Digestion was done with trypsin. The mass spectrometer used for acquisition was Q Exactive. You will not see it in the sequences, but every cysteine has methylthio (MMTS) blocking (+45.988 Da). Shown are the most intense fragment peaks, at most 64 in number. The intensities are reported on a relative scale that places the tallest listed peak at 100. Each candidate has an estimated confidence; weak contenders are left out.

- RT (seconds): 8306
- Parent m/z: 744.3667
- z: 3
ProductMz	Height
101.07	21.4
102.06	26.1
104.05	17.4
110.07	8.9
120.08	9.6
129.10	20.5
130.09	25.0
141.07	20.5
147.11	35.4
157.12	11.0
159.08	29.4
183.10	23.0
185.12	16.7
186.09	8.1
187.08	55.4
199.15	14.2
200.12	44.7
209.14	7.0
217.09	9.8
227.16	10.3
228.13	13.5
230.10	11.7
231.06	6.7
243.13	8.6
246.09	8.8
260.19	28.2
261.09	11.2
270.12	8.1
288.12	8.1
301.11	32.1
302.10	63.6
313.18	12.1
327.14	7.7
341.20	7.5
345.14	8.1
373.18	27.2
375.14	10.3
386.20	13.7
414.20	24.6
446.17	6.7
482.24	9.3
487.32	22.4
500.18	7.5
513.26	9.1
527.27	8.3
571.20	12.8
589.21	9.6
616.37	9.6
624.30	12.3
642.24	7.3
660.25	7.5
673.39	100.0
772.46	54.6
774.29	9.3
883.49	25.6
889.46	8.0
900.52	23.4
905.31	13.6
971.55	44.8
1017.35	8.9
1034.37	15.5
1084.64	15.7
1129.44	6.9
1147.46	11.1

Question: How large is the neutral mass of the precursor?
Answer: 2230.078 Da. Working: subtract the proton mass 1.00728 from the m/z, then multiply by 3.

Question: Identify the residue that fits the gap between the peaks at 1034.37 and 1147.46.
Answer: Here the gap is 113.09, a match for leucine or isoleucine (L/I) with its residue mass of 113.08.

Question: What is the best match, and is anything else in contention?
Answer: ADDASEANMELLAQVGENLLK
Match confidence: almost certain
Competing matches: none

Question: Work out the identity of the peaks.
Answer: 147.11 (y1); 616.37 (y5); 673.39 (y6); 772.46 (y7); 900.52 (y8); 971.55 (y9); 1084.64 (y10); 302.10 (b3); 589.21 (b6); 660.25 (b7); 774.29 (b8); 1034.37 (b10); 1147.46 (b11); 130.09 (y1-NH3); 883.49 (y8-NH3); 571.20 (b6-H2O); 1017.35 (b10-NH3); 1129.44 (b11-H2O); 186.09 (int. AN); 228.13 (int. QV); 288.12 (int. ASE); 301.11 (int. GEN); 313.18 (int. LAQ); 414.20 (int. QVGE); 446.17 (int. EANM); 104.05 (imm(M))

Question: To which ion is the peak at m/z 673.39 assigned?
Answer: The identity of the m/z 673.39 peak is y6: the last 6 residues (GENLLK), charge 1+.

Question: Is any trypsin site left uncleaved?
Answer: Missed sites: 0.

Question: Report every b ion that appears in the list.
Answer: b3, b6, b7, b8, b10 and b11.

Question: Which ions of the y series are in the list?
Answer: y1, y5, y6, y7, y8, y9 and y10.